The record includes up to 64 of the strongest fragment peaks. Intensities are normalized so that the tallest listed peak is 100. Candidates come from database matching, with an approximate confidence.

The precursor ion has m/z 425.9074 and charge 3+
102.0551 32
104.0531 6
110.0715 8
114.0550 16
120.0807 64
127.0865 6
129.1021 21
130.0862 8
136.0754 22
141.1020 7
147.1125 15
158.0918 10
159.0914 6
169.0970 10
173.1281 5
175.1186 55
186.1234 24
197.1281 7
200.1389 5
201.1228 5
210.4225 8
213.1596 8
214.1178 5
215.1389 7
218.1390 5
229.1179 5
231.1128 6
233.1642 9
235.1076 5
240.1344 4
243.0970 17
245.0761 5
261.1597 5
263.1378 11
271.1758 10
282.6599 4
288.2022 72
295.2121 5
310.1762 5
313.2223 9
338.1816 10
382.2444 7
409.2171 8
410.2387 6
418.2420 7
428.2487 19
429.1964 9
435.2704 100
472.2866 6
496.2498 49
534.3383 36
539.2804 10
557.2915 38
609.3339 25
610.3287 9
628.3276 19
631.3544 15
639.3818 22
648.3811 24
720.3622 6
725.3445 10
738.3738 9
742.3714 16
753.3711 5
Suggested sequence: KALDEANVFLR
Estimated confidence: 0.99
Could also be: none found
Modified residues: none
Formula: C57H94N16O17
Theoretical neutral mass: 1274.6983 Da
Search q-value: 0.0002
Protein match: Programmed cell death protein 4 (LOC116296343, A0A6P8HUW4)
Neutral mass: 1274.700 Da
Order taken from the database: K1-A2
Ion assignments: 175.1186: y1; 288.2022: y2; 435.2704: y3; 218.1390: y3++; 534.3383: y4; 648.3811: y5; 200.1389: b2; 313.2223: b3; 428.2487: b4; 557.2915: b5; 628.3276: b6; 742.3714: b7; 158.0918: y1-NH3; 271.1758: y2-NH3; 418.2420: y3-NH3; 631.3544: y5-NH3; 295.2121: b3-H2O; 410.2387: b4-H2O; 539.2804: b5-H2O; 725.3445: b7-NH3; 186.1234: NV-CO internal; 201.1228: LD-CO internal; 214.1178: NV internal; 229.1179: LD internal; 233.1642: FL-CO internal; 245.0761: DE internal; 261.1597: FL internal; 429.1964: ALDE internal; 102.0551: imm E; 120.0807: imm F

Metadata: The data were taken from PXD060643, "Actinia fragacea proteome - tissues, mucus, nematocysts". The sample originates from Actinia fragacea. Sample details: material: nematocysts; extract: SDT buffer protein extract, trypsin digest. Digestion was done with trypsin. Acquisition was done on Q Exactive HF.